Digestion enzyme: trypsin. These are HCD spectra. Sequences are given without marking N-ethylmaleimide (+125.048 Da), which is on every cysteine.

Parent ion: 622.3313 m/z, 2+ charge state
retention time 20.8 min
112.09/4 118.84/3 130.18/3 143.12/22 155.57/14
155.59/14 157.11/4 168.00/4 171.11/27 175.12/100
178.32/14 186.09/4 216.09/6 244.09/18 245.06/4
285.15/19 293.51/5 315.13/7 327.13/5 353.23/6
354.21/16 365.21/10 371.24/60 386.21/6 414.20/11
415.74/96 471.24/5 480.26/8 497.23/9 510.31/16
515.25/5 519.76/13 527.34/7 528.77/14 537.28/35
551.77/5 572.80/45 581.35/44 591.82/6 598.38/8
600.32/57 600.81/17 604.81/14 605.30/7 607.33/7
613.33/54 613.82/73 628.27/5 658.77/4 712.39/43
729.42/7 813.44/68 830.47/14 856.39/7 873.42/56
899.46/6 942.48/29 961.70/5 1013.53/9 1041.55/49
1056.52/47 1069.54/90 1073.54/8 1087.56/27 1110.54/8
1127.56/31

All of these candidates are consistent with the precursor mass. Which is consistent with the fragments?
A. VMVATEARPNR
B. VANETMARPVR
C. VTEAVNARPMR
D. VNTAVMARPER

B
b and y ions that find a matching peak: 3 for A, 18 for B, 3 for C and 4 for D.

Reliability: 0.99
Annotation: imm R-NH3 112.09; a_2 143.12; y_1-H2O 157.11; b_2 171.11; y_1 175.12; int AN 186.09; int NE 244.09; b_3 285.15; int ANE 315.13; y_3-H2O 353.23; y_3-NH3 354.21; y_6²⁺ 365.21; y_3 371.24; a_4 386.21; b_4 414.20; y_7²⁺ 415.74; y_8²⁺ 480.26; b_5-H2O 497.23; y_4-NH3 510.31; b_5 515.25; y_4 527.34; y_9-NH3²⁺ 528.77; y_9²⁺ 537.28; y_10²⁺ 572.80; y_5-NH3 581.35; y_5 598.38; parent-H2O²⁺ 613.33; parent-NH3²⁺ 613.82; b_6-H2O 628.27; y_6-NH3 712.39; y_6 729.42; y_7-NH3 813.44; y_7 830.47; b_8-NH3 856.39; b_8 873.42; y_8-NH3 942.48; a_10 1041.55; y_9-NH3 1056.52; b_10 1069.54; y_9 1073.54; y_10-NH3 1127.56